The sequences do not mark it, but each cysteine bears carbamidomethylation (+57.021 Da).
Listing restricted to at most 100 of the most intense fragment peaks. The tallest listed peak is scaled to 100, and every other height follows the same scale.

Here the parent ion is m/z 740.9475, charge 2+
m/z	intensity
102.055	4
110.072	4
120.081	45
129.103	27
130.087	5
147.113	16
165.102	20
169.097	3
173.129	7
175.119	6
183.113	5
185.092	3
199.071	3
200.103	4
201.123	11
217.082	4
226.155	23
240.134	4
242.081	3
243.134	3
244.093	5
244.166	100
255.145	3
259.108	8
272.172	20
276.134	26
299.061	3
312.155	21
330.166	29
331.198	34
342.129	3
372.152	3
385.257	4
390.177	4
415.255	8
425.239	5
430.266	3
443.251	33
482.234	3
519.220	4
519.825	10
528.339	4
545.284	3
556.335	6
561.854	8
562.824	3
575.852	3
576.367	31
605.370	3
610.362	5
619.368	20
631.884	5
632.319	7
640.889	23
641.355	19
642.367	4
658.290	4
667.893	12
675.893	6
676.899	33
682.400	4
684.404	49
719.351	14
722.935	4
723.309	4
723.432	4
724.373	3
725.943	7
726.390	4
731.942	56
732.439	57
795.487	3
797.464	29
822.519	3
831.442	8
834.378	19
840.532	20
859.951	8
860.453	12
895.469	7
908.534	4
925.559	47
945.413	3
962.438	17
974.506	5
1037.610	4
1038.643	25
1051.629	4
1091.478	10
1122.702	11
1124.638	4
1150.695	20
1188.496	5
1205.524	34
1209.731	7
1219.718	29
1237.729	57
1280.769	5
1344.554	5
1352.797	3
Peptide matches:
1. ISELIKRPNVSPK 99%
Mods: none; Molecular formula: C66H117N19O19; Precursor error: +2.1 ppm; Matched intensity: 66%; Cleavages seen: 11 of 12; Protein: Cell growth-regulating nucleolar protein (LYAR, Q9NX58); Location: 81-93; Species: Homo sapiens; Order taken from the database: P8-N9
Fragment assignments: 244.166 [y2+], 732.439 [precursor-NH3++], 1237.729 [b11+], 731.942 [precursor-H2O++], 684.404 [y12++], 925.559 [y8+], 331.198 [y3+], 443.251 [b4+], 576.367 [y10++], 1219.718 [b11-H2O+], 330.166 [b3+], 797.464 [y7+], 129.103 [y1-H2O+], 1038.643 [y9+], 226.155 [y2-H2O+], 640.889 [y11++], 312.155 [b3-H2O+], 1150.695 [b10+], 619.368 [b11++], 840.532 [b7+], 147.113 [y1+], 667.893 [b12++], 201.123 [b2+], 1122.702 [a10+], 519.825 [y9++], 415.255 [a4+], 173.129 [a2+], 1209.731 [a11+], 556.335 [b5+], 675.893 [y12-NH3++], 130.087 [y1-NH3+], 610.362 [b11-H2O++], 631.884 [y11-H2O++], 183.113 [b2-H2O+], 1280.769 [y11+], 425.239 [b4-H2O+], 908.534 [y8-NH3+], 1051.629 [b9+], 102.055 [imm. E], 217.082 [int(SE)], 528.339 [a5+], 199.071 [int(SE-H2O)], 430.266 [y4+], 185.092 [int(SP)], 243.134 [int(EL)], 822.519 [b7-H2O+], 575.852 [b10++]

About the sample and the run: Organism: Homo sapiens. Sample details: strain: HEK293T; material: cells; treatment: MAGED2 wild type bait; genotype: MAGED2 wild type. Cleavage enzyme: trypsin. Fragment ions were generated by HCD.